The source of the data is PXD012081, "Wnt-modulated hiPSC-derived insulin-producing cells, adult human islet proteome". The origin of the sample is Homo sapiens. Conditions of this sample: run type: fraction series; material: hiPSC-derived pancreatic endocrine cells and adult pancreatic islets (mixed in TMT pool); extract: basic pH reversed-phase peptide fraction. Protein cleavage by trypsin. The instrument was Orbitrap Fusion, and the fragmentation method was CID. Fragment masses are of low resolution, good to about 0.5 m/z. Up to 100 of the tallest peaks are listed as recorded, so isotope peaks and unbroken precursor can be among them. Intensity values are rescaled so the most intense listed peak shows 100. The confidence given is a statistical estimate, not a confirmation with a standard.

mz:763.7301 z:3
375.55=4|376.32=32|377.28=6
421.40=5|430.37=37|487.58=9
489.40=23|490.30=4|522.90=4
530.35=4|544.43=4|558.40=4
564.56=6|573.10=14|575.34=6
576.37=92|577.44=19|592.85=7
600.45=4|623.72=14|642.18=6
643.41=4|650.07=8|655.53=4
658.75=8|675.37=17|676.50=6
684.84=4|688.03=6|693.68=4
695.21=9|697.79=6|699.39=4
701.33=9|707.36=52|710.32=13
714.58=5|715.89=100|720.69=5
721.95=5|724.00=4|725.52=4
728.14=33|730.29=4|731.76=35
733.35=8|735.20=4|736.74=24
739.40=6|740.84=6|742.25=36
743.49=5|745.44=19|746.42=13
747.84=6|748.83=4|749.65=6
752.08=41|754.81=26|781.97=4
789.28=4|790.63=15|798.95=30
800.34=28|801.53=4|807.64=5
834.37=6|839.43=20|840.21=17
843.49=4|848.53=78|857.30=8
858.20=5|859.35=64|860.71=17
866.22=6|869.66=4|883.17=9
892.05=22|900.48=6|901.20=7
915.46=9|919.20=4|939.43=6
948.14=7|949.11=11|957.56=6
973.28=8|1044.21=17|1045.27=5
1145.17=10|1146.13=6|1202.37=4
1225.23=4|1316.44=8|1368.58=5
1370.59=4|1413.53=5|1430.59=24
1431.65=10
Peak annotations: 376.32: y1 +K[TMT6plex]; 489.40: y2 +L; 576.37: y3 +S; 675.37: y4 +V; 859.35: y6 +PS; 430.37: y6^2; 487.58: y7^2 +N; 623.72: y10^2 +TGN; 688.03: y11^2 +E; 530.35: b4; 701.33: b6 +GN; 800.34: b7 +V; 915.46: b8 +D; 1044.21: b9 +E; 1202.37: b11 +TG; 1316.44: b12 +N; 658.75: b12^2; 1430.59: b13 +N; 715.89: b13^2; 558.40: y3-18; 798.95: b15-18^2; 848.53: b16-18^2; 892.05: b17-18^2; 573.10: y9^2 or b10^2; 745.44: y12^2 or y5-17; 973.28: y17^2 or y7; 377.28: y1 M+1; 490.30: y2 M+1; 577.44: y3 M+1; 676.50: y4 M+1; 801.53: b7 M+1; 1045.27: b9 M+1; 1431.65: b13 M+1
Proposed peptide: [TMT6plex]-GGGEGNVDETGNNPSVSLK[TMT6plex]
Assignment confidence: almost certain
Lower-ranked matches: none
Mods: a TMT 6/10/11-plex tag on the N-terminus and a TMT 6/10/11-plex tag on K19; Mass error: +1.5 ppm; Cleavages seen: 12 of 18; From protein: Transcriptional regulator ATRX (ATRX, P46100); Position in protein: 1964-1982; Measured neutral mass: 2288.168 Da; Order taken from the database: G1-E4, G5-N6, T10-G11, P14-S15